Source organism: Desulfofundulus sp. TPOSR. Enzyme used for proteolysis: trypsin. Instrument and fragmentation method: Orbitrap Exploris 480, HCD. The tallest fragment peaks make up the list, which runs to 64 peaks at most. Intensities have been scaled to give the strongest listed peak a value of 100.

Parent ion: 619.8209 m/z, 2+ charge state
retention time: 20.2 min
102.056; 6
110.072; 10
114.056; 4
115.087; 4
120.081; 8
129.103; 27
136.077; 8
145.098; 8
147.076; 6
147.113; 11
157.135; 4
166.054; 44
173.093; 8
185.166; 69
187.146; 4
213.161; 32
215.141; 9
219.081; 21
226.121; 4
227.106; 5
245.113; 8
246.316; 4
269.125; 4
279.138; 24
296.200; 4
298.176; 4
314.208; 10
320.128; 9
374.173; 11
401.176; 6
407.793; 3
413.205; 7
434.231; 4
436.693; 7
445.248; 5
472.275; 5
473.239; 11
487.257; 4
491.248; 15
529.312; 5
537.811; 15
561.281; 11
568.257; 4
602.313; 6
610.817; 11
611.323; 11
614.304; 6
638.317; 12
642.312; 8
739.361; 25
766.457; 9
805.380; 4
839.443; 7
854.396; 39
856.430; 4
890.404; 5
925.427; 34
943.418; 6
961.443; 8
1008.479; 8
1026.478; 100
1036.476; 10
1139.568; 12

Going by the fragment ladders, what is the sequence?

In neutral form, the 2+ precursor at m/z 619.8209 has a mass of 1237.627 Da.

y-ion ladder, read starting at the C-terminus, from H2O plus a proton (19.018):
y1 147.113: +128.095 = K
y ion 434.231: +287.118 = perhaps T + W (order unknown)
y ion 491.248: +57.017 = G
y ion 638.317: +147.069 = F
y ion 739.361: +101.044 = T
y ion 854.396: +115.035 = D
y ion 925.427: +71.031 = A
y ion 1026.478: +101.051 = T
y ion 1139.568: +113.090 = L/I
Delta (MH+ - last y): 99.07 = V

Series: b; read from: N-terminus; start: a proton (1.007):
b2 213.161: +212.154 = perhaps L/I + V (order unknown)
b3 314.208: +101.047 = T

Result: VLTADTFG{287.118}K, incomplete where a mass is shown. L stands for leucine or isoleucine, which have the same mass.

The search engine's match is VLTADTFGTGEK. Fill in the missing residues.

287.118 Da is TGE, whose residues add up to 287.112.
The peptide's calculated mass is 1237.619 Da.

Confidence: almost certain
Marked peaks:
| m/z | ion |
|---|---|
| 1026.478 | y10 |
| 185.166 | a2 |
| 854.396 | y8 |
| 925.427 | y9 |
| 213.161 | b2 |
| 129.103 | y1-H2O |
| 739.361 | y7 |
| 491.248 | y5 |
| 638.317 | y6 |
| 1139.568 | y11 |
| 611.323 | p-H2O(2+) isotope |
| 610.817 | p-H2O(2+) |
| 147.113 | y1 |
| 561.281 | y11-H2O(2+) |
| 473.239 | y5-H2O |
| 314.208 | b3 |
| 215.141 | internal-LT |
| 120.081 | immonium F |
| 173.093 | internal-TA |
| 1008.479 | y10-H2O |
| 145.098 | internal-TA-CO |
| 102.056 | immonium E |
| 296.200 | b3-H2O |
| 434.231 | y4 |
| 187.146 | internal-LT-CO |